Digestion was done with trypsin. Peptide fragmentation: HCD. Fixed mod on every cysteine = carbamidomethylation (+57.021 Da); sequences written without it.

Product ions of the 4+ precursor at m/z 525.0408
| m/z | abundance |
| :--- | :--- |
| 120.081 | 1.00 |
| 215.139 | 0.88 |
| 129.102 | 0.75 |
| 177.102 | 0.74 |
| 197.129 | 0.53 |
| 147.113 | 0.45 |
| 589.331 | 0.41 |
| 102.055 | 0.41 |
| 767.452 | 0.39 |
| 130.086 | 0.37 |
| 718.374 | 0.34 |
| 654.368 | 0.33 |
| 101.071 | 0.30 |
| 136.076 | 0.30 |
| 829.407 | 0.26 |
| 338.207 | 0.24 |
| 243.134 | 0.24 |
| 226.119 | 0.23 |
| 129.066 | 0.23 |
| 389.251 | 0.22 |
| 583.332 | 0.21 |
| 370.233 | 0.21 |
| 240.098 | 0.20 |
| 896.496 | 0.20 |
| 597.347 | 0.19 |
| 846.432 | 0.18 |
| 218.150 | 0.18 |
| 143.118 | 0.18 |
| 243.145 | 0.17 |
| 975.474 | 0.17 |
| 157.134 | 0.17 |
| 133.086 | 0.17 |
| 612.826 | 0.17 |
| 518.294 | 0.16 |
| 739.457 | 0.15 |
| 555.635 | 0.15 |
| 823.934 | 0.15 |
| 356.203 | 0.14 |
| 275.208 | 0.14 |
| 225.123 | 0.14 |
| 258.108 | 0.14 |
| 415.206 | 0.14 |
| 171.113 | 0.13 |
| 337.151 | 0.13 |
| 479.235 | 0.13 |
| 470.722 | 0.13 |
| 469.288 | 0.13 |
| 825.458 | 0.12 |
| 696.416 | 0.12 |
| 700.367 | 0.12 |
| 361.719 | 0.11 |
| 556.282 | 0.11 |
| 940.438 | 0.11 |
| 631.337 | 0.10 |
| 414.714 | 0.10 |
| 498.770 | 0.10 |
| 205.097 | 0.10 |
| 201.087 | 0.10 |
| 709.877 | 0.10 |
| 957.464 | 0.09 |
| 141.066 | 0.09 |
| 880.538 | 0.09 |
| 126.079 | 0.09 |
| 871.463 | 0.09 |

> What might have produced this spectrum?
ELLAQRLQGLEQEAENKK
How sure: 99%

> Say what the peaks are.
| m/z | ion |
|---|---|
| 147.113 | y1 +K |
| 275.208 | y2 +K |
| 389.251 | y3 +N |
| 518.294 | y4 +E |
| 589.331 | y5 +A |
| 718.374 | y6 +E |
| 846.432 | y7 +Q |
| 975.474 | y8 +E |
| 871.463 | y15^2 |
| 243.134 | b2 +EL |
| 129.102 | y1-18 |
| 130.086 | y1-17 |
| 700.367 | y6-18 |
| 829.407 | y7-17 |
| 414.714 | y7-18^2 |
| 415.206 | y7-17^2 |
| 957.464 | y8-18 |
| 479.235 | y8-18^2 |
| 225.123 | b2-18 |
| 338.207 | b3-18 |
| 102.055 | a1 |
| 215.139 | a2 |
| 356.203 | internal AQR |
| 469.288 | internal LAQR |
| 101.071 | imm(Q) |

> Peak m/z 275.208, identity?
What appears at m/z 275.208 is y2, namely the last 2 residues (KK), charge 1+.